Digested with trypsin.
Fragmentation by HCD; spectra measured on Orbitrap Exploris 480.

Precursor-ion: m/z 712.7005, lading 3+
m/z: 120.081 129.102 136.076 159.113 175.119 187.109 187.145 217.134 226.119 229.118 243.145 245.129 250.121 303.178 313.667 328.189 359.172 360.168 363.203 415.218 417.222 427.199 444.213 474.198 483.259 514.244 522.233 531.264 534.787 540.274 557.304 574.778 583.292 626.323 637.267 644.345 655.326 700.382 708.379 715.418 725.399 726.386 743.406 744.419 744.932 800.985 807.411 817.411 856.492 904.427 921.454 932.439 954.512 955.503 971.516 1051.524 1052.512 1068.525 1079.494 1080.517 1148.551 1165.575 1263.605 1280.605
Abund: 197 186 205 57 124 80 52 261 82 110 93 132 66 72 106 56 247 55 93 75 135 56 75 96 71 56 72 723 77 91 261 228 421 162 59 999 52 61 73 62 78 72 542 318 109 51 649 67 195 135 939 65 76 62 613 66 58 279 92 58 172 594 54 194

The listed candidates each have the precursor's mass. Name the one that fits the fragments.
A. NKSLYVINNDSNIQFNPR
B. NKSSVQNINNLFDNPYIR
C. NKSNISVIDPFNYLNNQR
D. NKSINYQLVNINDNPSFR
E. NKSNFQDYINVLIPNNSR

NKSNISVIDPFNYLNNQR, candidate C.

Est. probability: 0.99
Peak labels: 120.081 [imm. F], 136.076 [imm. Y], 159.113 [int. SV-CO], 175.119 [y1], 187.109 [int. SV], 217.134 [int. PF-CO], 226.119 [b2-NH3], 229.118 [int. ID], 243.145 [b2], 245.129 [int. PF], 303.178 [y2], 313.667 [b6-H2O²⁺], 328.189 [int. VID], 359.172 [int. PFN], 363.203 [b7-H2O²⁺], 415.218 [int. SVID], 417.222 [y3], 474.198 [int. DPFN], 522.233 [int. PFNY], 531.264 [y4], 534.787 [b10²⁺], 540.274 [b5-NH3], 557.304 [b5], 574.778 [y9-NH3²⁺], 583.292 [y9²⁺], 626.323 [b6-H2O], 725.399 [b7-H2O], 743.406 [b7], 807.411 [y6], 856.492 [b8], 904.427 [y7-NH3], 921.454 [y7], 971.516 [b9], 1068.525 [y8], 1148.551 [y9-NH3], 1165.575 [y9], 1280.605 [y10]